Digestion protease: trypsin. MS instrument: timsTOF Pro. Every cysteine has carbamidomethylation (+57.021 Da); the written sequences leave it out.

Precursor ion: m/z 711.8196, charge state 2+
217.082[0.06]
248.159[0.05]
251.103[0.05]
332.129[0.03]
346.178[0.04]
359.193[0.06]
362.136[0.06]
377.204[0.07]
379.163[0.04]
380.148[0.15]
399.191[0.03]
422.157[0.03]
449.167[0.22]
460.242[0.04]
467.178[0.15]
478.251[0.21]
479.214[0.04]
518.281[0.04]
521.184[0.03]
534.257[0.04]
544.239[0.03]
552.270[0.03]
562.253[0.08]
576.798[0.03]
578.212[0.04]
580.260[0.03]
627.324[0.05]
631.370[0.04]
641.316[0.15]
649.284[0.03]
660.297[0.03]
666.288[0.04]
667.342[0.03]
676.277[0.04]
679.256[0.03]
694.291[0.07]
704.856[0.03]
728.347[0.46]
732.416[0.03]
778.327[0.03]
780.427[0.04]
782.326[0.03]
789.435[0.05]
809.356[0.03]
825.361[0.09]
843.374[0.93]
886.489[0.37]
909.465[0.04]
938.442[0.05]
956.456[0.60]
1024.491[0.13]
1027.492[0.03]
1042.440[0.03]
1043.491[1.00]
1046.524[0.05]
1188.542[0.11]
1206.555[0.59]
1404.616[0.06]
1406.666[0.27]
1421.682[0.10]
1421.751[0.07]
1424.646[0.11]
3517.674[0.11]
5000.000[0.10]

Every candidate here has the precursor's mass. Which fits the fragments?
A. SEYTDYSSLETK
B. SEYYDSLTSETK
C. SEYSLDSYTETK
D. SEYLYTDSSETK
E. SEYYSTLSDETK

Choice C (SEYSLDSYTETK).

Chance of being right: 99%
Interpreted peaks:
1043.49 → y9
843.37 → y7
956.46 → y8
1206.56 → y10
728.35 → y6
449.17 → b4-H2O
478.25 → y4
641.32 → y5
467.18 → b4
380.15 → b3
1188.54 → y10-H2O
825.36 → y7-H2O
562.25 → b5-H2O
377.20 → y3
359.19 → y3-H2O
362.14 → b3-H2O
217.08 → b2
251.10 → YS internal
248.16 → y2
938.44 → y8-H2O
479.21 → YSLD internal
460.24 → y4-H2O
580.26 → b5
552.27 → a5
782.33 → b7